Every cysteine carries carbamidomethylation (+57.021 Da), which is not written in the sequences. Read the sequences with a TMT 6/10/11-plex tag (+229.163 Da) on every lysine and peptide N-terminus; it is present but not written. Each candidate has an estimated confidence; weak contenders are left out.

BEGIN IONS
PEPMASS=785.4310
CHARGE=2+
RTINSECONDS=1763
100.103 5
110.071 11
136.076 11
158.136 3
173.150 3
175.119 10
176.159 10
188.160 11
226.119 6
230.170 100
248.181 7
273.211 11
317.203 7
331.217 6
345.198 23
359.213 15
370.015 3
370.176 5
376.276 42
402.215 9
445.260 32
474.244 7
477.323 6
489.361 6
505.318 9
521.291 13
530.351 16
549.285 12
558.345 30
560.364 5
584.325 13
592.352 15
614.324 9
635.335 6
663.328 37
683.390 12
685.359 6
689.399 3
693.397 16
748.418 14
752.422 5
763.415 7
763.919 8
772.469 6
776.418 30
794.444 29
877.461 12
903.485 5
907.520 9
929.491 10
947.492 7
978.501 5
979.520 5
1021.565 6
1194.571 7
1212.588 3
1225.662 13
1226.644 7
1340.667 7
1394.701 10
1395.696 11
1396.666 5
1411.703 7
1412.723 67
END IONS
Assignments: 230.17 = whole tag; 376.28 = y1; 663.33 = b4; 445.26 = y6-H2O(2+); 776.42 = b5; 794.44 = y5; 345.20 = b1; 693.40 = y4; 592.35 = y3; 748.42 = a5; 521.29 = a3; 1225.66 = y9; 549.29 = b3; 877.46 = b6; 505.32 = y2; 402.22 = b2; 907.52 = y6; 1194.57 = b9; 317.20 = a1; 635.34 = a4; 1021.57 = y7; 978.50 = b7
Top candidate: DGFNITTSEK
Match confidence: 0.99
Calculated monoisotopic mass: 1568.8452 Da
Share of listed intensity explained: 53%
Bond coverage: 9 of 9
Source protein: Titin (TTN, Q8WZ42)
Position in protein: 6949-6958
Protein's organism: Homo sapiens
Precursor neutral mass: 1568.847 Da
Residues the ladder does not order: none

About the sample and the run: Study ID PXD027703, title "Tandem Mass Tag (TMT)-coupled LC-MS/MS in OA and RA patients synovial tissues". The sample was taken from Homo sapiens. Conditions of this sample: run type: fraction series; material: synovial tissue; mixed groups: rheumatoid arthritis pools and osteoarthritis pools; extract: high pH reversed-phase peptide fraction. The protease here was trypsin. The fragmentation method was HCD, and the measurements were made on Q Exactive.